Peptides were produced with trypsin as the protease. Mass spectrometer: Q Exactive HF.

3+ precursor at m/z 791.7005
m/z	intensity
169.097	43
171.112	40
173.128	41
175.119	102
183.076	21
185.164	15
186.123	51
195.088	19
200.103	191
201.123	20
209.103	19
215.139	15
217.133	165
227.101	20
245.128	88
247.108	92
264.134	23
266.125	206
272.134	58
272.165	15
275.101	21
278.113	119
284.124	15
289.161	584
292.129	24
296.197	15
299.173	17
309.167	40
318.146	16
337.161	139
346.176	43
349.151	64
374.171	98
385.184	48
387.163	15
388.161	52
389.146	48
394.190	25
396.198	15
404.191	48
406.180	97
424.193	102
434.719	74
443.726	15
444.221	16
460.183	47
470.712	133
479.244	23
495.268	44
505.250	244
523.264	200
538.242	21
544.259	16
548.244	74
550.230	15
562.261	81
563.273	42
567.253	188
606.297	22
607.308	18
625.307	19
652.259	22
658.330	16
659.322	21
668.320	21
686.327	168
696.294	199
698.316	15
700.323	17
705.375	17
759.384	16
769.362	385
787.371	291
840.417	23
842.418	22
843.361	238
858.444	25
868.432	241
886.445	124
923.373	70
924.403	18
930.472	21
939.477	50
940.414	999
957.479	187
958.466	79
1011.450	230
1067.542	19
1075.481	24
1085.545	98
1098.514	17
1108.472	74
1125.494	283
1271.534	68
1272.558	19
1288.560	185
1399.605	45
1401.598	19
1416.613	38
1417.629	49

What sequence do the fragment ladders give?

The precursor at m/z 791.7005 with charge 3+ has a neutral mass of 2372.080 Da.

The y ladder begins at 19.018 (water plus a proton) and is read from the C-terminus:
y1 175.119: +156.101 = R
y2 289.161: +114.042 = N
y3 404.191: +115.030 = D
y4 567.253: +163.062 = Y
y5 696.294: +129.041 = E
y6 843.361: +147.067 = F
y7 940.414: +97.053 = P
y8 1011.450: +71.036 = A
y9 1125.494: +114.044 = N
y10 1288.560: +163.066 = Y
y11 1416.613: +128.053 = Q
From the final y ion to the full peptide (MH+): 956.47 = an unread stretch

Take a proton (1.007) as the start and read the b series from the N-terminus:
b? 266.125: +265.118 = a gap that may be H + Q (this step gives no order)
b? 337.161: +71.036 = A
b? 424.193: +87.032 = S
b? 523.264: +99.071 = V
b? 686.327: +163.063 = Y
b? 787.371: +101.044 = T
b? 886.445: +99.074 = V
b? 957.479: +71.034 = A
b? 1085.545: +128.066 = Q

Putting the steps together: [265.118 Da]ASVYTVAQYNAPFEYDNR. This is not a full sequence.

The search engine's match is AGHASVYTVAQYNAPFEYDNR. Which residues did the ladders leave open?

265.118: AGH, 265.117 by calculation
Peptide mass: 2372.082 Da (calculated).

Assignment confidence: 0.99
Labelled peaks: 169.097: internal-AP, 171.112: internal-VA, 173.128: internal-TV-CO, 175.119: y1, 195.088: internal-GH, 200.103: internal-AQ, 201.123: internal-TV, 209.103: internal-HA, 217.133: internal-PF-CO, 245.128: internal-PF, 264.134: internal-QY-CO, 266.125: b3, 272.134: y2-NH3, 278.113: internal-YN, 289.161: y2, 292.129: internal-QY, 299.173: internal-VAQ, 309.167: a4, 337.161: b4, 349.151: internal-YNA, 374.171: internal-PFE, 385.184: b8-H2O++, 387.163: y3-NH3, 394.190: b8++, 396.198: a5, 404.191: y3, 406.180: b5-H2O, 424.193: b5, 434.719: b9-H2O++, 443.726: b9++, 470.712: y7++, 479.244: b10++, 495.268: a6, 505.250: b6-H2O, 523.264: b6, 550.230: y4-NH3, 567.253: y4, 652.259: internal-PFEYD, 658.330: a7, 668.320: b7-H2O, 686.327: b7, 696.294: y5, 769.362: b8-H2O, 787.371: b8, 843.361: y6, 858.444: a9, 868.432: b9-H2O, 886.445: b9, 939.477: b10-H2O, 940.414: y7, 957.479: b10, 1011.450: y8, 1085.545: b11, 1108.472: y9-NH3, 1125.494: y9, 1271.534: y10-NH3, 1288.560: y10, 1399.605: y11-NH3, 1416.613: y11